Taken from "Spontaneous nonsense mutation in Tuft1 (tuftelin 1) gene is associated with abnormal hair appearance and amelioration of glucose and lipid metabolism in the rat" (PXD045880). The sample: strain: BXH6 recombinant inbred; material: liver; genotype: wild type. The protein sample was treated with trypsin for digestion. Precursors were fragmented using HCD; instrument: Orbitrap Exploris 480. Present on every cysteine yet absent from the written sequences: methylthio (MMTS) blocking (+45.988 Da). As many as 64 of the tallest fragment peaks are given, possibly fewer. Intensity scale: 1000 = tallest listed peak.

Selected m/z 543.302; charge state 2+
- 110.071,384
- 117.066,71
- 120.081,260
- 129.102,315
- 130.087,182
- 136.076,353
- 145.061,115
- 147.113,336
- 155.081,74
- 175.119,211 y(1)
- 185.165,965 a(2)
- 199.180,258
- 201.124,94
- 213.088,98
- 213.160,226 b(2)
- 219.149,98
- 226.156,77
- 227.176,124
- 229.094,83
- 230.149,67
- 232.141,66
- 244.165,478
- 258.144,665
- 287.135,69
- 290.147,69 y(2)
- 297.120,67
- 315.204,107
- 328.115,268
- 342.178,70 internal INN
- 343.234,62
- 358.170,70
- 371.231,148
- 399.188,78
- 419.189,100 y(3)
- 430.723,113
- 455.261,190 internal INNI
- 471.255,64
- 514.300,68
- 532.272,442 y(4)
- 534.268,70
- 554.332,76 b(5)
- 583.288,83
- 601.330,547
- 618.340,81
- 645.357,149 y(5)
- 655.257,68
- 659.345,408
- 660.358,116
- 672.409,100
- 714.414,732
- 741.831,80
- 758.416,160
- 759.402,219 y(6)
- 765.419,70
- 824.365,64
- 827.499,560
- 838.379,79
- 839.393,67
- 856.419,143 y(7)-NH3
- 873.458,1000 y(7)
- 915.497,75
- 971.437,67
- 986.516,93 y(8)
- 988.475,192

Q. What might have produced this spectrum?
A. VINNILEDR
Estimated confidence: 0.99

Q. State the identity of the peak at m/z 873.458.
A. At m/z 873.458 the ion is y(7), which denotes the last 7 residues (NNILEDR), charge 1+.

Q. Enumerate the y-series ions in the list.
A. y1, y2, y3, y4, y5, y6, y7 and y8.

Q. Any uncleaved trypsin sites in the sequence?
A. Missed cleavages: none.